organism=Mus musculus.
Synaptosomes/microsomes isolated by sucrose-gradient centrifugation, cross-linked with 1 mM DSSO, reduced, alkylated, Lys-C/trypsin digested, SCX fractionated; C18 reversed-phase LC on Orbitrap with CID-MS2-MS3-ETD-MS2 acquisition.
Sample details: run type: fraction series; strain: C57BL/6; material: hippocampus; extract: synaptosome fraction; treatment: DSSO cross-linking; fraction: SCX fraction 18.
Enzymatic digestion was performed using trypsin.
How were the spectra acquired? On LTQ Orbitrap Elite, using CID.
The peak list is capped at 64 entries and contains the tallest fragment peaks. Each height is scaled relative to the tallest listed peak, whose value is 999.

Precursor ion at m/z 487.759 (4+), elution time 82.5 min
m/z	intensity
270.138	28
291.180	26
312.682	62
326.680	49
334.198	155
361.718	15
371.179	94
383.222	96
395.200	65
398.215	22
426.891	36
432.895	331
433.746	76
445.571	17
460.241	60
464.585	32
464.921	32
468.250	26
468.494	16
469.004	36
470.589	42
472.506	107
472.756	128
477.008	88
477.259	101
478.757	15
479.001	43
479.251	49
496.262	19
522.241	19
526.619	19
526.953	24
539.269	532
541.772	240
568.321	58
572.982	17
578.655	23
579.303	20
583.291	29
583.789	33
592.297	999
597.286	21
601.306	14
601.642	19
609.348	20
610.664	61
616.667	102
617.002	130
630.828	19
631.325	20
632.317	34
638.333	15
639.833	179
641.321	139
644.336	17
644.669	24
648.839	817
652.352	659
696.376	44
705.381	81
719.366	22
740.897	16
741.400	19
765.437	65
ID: [Carbamyl]-GNRPAILTYHDVGLNHK
Reliability: likely, 75%
Runners-up: -
Assigned peaks: y10(2+) at 592.297, y11(2+) at 648.839, b6 at 652.352, b5 at 539.269, y11(3+) at 432.895, y9(2+) at 541.772, y11-H2O(2+) at 639.833, y6(2+) at 334.198, b11(2+) at 641.321, y16(3+) 13C at 617.002, y16(3+) at 616.667, b7(2+) at 383.222, b3 at 371.179, y12(2+) at 705.381, b8(2+) at 433.746, y10(3+) at 395.200, b7 at 765.437, y8(2+) at 460.241, y5 at 568.321, b6(2+) at 326.680, y12-H2O(2+) at 696.376, y12(3+) at 470.589, b11-H2O(2+) at 632.317, y10-NH3(2+) at 583.789, y10-H2O(2+) at 583.291, b5(2+) at 270.138, y14(3+) 13C at 526.953, y15(3+) at 578.655, y3 at 398.215, b13(2+) at 719.366, y14(3+) at 526.619, b5-NH3 at 522.241, y13(2+) 13C at 741.400, b16(3+) 13C at 601.642, y13(2+) at 740.897, b16(3+) at 601.306